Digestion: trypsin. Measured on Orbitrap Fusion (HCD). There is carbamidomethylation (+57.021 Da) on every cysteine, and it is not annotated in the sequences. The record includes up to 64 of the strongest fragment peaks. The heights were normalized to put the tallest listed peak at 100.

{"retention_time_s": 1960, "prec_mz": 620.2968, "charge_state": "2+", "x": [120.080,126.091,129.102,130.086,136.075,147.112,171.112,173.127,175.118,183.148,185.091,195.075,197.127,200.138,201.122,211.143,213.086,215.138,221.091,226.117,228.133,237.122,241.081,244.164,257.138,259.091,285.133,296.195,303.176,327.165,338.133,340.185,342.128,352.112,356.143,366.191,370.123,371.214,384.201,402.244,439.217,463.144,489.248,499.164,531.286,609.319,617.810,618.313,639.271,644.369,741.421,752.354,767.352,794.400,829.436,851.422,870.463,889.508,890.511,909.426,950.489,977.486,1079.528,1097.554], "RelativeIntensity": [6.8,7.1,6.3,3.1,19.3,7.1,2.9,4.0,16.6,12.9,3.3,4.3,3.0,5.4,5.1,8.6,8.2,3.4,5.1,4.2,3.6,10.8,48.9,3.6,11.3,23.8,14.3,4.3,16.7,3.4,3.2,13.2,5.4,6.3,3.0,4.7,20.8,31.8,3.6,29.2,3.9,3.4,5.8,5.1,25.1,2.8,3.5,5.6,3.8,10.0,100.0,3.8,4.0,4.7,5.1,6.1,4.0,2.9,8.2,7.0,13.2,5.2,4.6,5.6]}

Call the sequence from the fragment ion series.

Precursor record: m/z 620.2968 | charge 2+ | neutral mass 1238.579 Da.

y series read C-terminus first; origin at water plus a proton (19.018):
y1 175.118: +156.100 = R
y2 303.176: +128.058 = Q
y3 402.244: +99.068 = V
y4 531.286: +129.042 = E
y5 644.369: +113.083 = L/I
y6 741.421: +97.052 = P
y7 870.463: +129.042 = E
Last y ion to MH+: 369.12 = unidentified residues

From the N-terminus, the b series, with one proton (1.007) as its origin:
b(n) 241.081: +240.074 = unidentified residues
b(n) 370.123: +129.042 = E
b(n) 499.164: +129.041 = E

The steps fix <gap 240.074>EEPLEVQR, where a mass stands for residues that they leave open. I and L are not distinguished.

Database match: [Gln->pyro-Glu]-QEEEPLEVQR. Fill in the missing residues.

[Gln->pyro-Glu]-QE accounts for the 240.074 gap (calc. 240.075).
Its calculated mass is 1238.578 Da, and the precursor gives 1238.579.

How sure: 0.99
Ion assignments: 175.118 y1, 303.176 y2, 402.244 y3, 531.286 y4, 644.369 y5, 741.421 y6, 371.214 y6^2, 870.463 y7, 241.081 b2, 370.123 b3, 499.164 b4, 352.112 b3-H2O, 213.086 a2, 342.128 a3, 183.148 int(PL-CO), 200.138 int(VQ-CO), 211.143 int(PL), 228.133 int(VQ), 259.091 int(EE), 338.133 int(EEP-H2O), 340.185 int(EPL), 356.143 int(EEP)